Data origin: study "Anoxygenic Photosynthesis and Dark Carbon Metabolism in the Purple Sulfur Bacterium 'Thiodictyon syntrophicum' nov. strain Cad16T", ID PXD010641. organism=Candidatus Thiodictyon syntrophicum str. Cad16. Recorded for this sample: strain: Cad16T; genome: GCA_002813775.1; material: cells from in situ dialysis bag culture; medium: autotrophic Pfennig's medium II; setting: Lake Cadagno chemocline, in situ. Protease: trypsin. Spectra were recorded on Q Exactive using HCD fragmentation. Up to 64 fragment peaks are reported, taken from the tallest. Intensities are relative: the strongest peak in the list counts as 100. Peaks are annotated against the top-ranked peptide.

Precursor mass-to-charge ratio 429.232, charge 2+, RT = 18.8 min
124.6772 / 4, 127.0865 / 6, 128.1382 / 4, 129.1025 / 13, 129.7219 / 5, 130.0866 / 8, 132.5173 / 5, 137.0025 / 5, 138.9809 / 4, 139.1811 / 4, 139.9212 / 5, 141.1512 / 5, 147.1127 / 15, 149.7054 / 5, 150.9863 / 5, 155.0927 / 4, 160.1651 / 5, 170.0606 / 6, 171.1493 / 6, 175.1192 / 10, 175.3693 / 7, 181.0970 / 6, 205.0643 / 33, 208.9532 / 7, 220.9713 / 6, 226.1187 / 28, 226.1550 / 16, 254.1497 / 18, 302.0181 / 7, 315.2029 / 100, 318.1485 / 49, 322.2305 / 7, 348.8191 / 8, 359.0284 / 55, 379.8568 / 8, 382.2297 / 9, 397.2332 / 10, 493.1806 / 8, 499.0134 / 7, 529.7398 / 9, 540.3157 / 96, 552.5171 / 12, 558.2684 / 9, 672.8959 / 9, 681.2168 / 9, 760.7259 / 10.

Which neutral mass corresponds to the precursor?
856.449 Da, from (m/z − 1.00728) × 2.

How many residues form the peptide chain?
A total of 8 residues.

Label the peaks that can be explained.
147.1127 y_1; 315.2029 y_3; 540.3157 y_5; 205.0643 b_2; 318.1485 b_3; 129.1025 y_1-H2O; 130.0866 y_1-NH3; 254.1497 b_3-CH4SO; 397.2332 precursor-CH4SO++; 226.1187 internal PQ

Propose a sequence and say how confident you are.
M[Oxidation]GLPQPAK (98%)

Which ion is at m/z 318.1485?
The ion b_3 accounts for m/z 318.1485: the first 3 residues (MGL), charge 1+.

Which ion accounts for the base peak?
The signal at m/z 315.2029 is annotated y_3: the last 3 residues (PAK), charge 1+.